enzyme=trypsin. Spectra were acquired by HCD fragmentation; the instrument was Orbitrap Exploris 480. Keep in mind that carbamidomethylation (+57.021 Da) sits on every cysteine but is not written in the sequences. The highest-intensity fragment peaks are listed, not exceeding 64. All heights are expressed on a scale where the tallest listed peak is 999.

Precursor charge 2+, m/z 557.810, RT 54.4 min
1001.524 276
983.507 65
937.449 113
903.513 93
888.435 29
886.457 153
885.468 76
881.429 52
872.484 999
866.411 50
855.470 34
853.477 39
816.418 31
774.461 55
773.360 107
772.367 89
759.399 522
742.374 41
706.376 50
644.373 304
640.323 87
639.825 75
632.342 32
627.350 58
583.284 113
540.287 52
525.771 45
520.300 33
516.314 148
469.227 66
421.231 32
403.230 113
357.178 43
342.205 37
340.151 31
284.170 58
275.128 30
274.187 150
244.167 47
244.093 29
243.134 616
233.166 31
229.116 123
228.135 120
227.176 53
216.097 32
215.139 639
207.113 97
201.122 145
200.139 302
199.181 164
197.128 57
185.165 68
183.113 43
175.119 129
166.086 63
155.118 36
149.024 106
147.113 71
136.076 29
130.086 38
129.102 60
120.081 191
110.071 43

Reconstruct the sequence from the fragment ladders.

The precursor sits at m/z 557.810 with charge 2+, so the neutral mass is 1113.605 Da.

Reading the y ions from the C-terminus, with water plus a proton (19.018) as the start:
y1 175.119: +156.101 = R
y2 274.187: +99.068 = V
y3 403.230: +129.043 = E
y4 516.314: +113.084 = L/I
y5 644.373: +128.059 = Q
y6 759.399: +115.026 = D
y7 872.484: +113.085 = L/I
y8 1001.524: +129.040 = E
Difference between MH+ and the last y ion: 113.09 = L/I

Match = LELDQLEVR, mass (calc.) = 1113.603 Da. The ladders do not distinguish L from I.

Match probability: 99%
Marked peaks:
175.119	y1
215.139	a2
216.097	int. DQ-CO
243.134	b2
244.093	int. DQ
274.187	y2
342.205	int. LEV
357.178	int. LDQ
403.230	y3
516.314	y4
627.350	y5-NH3
644.373	y5
742.374	y6-NH3
759.399	y6
872.484	y7
983.507	y8-H2O
1001.524	y8